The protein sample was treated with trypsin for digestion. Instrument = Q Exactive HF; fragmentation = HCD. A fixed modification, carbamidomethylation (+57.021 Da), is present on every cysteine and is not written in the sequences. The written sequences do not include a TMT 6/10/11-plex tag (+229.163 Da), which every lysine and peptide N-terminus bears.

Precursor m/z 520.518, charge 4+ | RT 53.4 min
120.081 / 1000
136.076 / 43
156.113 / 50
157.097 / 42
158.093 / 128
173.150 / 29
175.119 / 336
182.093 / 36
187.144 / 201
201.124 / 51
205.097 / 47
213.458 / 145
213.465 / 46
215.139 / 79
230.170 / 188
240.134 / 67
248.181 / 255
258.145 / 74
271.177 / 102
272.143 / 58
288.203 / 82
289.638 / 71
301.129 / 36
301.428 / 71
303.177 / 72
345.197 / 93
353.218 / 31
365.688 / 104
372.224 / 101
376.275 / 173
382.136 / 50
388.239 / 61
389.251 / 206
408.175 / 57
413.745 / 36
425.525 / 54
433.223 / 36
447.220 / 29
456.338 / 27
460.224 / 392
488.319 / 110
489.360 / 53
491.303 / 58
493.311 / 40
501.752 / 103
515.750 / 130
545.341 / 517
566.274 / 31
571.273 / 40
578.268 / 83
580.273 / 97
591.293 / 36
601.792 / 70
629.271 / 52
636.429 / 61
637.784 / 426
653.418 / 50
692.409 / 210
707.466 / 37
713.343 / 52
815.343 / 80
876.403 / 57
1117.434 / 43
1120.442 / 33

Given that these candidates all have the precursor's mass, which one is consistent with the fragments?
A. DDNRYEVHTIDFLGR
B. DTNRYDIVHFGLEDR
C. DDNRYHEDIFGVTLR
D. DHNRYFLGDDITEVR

Best fit: C
In terms of matched b and y ions, the counts are 5 for A, 2 for B, 14 for C and 2 for D.

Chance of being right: 0.99
Fragment assignments:
120.081,imm(F)
545.341,y5
637.784,b8 2+
460.224,b2
175.119,y1
692.409,y6
389.251,y3
187.144,int(TL-CO)
230.170,intact tag
515.750,b6 2+
158.093,y1-NH3
488.319,y4
365.688,b4 2+
271.177,y2-NH3
372.224,y3-NH3
580.273,b7 2+
345.197,b1
288.203,y2
215.139,int(TL)
258.145,int(GVT)
240.134,int(GVT-H2O)
876.403,b5-NH3
425.525,b8 3+
629.271,b8-NH3 2+
713.343,b4-NH3
201.124,int(VT)
382.136,int(HED)
205.097,int(FG)
136.076,imm(Y)
157.097,int(GV)
571.273,int(NRYH)
301.129,int(YH)
447.220,b5 2+